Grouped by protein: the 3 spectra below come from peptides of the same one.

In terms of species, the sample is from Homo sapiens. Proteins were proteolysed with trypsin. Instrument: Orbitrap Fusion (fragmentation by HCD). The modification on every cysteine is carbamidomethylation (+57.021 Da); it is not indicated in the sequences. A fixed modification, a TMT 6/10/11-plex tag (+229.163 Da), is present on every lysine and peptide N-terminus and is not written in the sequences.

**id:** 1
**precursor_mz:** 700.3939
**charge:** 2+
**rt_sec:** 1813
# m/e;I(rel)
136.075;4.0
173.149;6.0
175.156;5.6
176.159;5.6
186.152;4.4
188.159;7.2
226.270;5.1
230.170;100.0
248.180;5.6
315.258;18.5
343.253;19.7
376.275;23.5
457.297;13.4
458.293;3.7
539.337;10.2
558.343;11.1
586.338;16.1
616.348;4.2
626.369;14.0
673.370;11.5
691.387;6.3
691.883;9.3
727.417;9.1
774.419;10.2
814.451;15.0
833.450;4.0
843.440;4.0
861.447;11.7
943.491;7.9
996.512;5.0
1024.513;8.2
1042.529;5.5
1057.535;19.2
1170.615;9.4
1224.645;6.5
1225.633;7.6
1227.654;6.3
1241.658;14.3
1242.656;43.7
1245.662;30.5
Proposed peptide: LNESTSYK (confidence 0.99)
Fragment matches:
* 230.170 = whole tag
* 376.275 = y_1
* 343.253 = b_1
* 1057.535 = y_7
* 315.258 = a_1
* 586.338 = b_3
* 814.451 = y_5
* 626.369 = y_3
* 457.297 = b_2
* 861.447 = b_6
* 673.370 = b_4
* 558.343 = a_3
* 774.419 = b_5
* 539.337 = y_2
* 691.883 = parent-NH3++
* 727.417 = y_4
* 1024.513 = b_7
* 943.491 = y_6
* 691.387 = parent-H2O++
* 996.512 = a_7
* 843.440 = b_6-H2O
* 833.450 = a_6
* 136.075 = Y immonium

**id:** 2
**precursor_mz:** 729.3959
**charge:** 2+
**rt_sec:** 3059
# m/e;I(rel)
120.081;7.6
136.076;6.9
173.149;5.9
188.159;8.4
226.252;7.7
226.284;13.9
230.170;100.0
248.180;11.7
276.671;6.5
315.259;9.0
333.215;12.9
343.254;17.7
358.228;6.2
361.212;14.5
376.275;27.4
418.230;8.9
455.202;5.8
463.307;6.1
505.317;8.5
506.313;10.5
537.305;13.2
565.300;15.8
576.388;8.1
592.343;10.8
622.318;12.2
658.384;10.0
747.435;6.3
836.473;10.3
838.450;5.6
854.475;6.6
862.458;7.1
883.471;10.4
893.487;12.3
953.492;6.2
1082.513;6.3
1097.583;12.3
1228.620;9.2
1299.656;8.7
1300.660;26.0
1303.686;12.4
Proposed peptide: MGFGPFSEK (confidence 0.99)
Fragment matches:
* 230.170 = whole tag
* 376.275 = y_1
* 565.300 = b_3
* 361.212 = b_1
* 537.305 = a_3
* 333.215 = a_1
* 1097.583 = y_8
* 893.487 = y_6
* 622.318 = b_4
* 592.343 = y_3
* 836.473 = y_5
* 418.230 = b_2
* 505.317 = y_2
* 120.081 = F immonium
* 1082.513 = b_8
* 953.492 = b_7

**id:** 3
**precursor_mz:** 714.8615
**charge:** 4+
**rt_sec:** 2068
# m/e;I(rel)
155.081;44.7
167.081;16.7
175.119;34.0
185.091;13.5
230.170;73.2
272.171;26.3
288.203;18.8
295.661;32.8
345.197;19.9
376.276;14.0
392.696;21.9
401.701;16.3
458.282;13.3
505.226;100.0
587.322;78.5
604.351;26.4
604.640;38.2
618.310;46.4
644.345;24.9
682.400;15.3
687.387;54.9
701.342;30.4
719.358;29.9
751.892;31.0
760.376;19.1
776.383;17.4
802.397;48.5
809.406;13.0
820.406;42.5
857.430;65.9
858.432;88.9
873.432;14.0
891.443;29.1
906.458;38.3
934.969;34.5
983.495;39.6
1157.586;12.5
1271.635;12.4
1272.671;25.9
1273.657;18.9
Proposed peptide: CDITTAPGPPDQCKPPQVTCR (confidence 0.98)
Fragment matches:
* 505.226 = b_2
* 858.432 = int. PDQCK
* 230.170 = whole tag
* 857.430 = y_7
* 802.397 = b_5-H2O
* 618.310 = b_3
* 155.081 = int. PG
* 820.406 = b_5
* 983.495 = y_15++
* 906.458 = y_13++
* 604.640 = y_13+++
* 934.969 = y_14++
* 175.119 = y_1
* 751.892 = y_10++
* 701.342 = b_4-H2O
* 719.358 = b_4
* 891.443 = b_6
* 760.376 = y_6
* 873.432 = b_6-H2O
* 809.406 = y_11++

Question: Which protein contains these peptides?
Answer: Fibronectin type-III domain-containing protein 3A (FNDC3A, Q9Y2H6).

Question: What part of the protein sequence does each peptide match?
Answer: MGFGPFSEK (741-749), CDITTAPGPPDQCKPPQVTCR (750-770), LNESTSYK (1013-1020).

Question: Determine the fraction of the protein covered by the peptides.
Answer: Sequence coverage is 3% (38 of 1198 residues).